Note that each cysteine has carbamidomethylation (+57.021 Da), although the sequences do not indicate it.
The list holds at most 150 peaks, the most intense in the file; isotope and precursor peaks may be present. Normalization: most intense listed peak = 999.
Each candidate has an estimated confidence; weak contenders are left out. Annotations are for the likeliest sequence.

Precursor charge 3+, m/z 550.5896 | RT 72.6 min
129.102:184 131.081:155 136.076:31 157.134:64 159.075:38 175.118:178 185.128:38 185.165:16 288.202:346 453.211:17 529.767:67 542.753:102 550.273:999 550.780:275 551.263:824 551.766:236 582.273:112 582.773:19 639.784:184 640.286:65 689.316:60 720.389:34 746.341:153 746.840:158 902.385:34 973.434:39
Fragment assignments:
y1 +R 175.118
y3 +YD 453.211
y9²⁺ 582.273
y10²⁺ +D 639.784
y11²⁺ +V 689.316
y12²⁺ +N 746.341
b2 +SA 159.075
a2 131.081
Y immonium 136.076
y9²⁺ M+1 582.773
y10²⁺ M+1 640.286
y12²⁺ M+1 746.840
Candidate: SANVDLNDRPDYDR (90%)
Mods: none
Elemental formula: C67H104N22O27
Calculated mass: 1648.7441 Da
Intensity explained: 26%
Bonds covered: 6 of 13
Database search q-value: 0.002
Protein: 2-methylcitrate dehydratase (prpD, Q88KF2)
Protein positions: 2-15
Taxon: Pseudomonas putida
Measured neutral mass: 1648.747 Da

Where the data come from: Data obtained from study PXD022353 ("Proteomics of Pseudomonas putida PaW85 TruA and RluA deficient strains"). The sample material stems from Pseudomonas putida KT2440. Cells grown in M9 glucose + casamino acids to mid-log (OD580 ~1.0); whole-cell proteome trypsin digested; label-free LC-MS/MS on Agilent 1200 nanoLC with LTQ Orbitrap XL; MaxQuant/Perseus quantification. Experimental condition: strain: PaW85 (KT2440 isogenic); material: whole cells; genotype: rluA deletion; medium: M9 glucose + casamino acids; time: mid-log phase. The peptides come from proteins digested with trypsin. Instrument for these spectra: LTQ Orbitrap XL.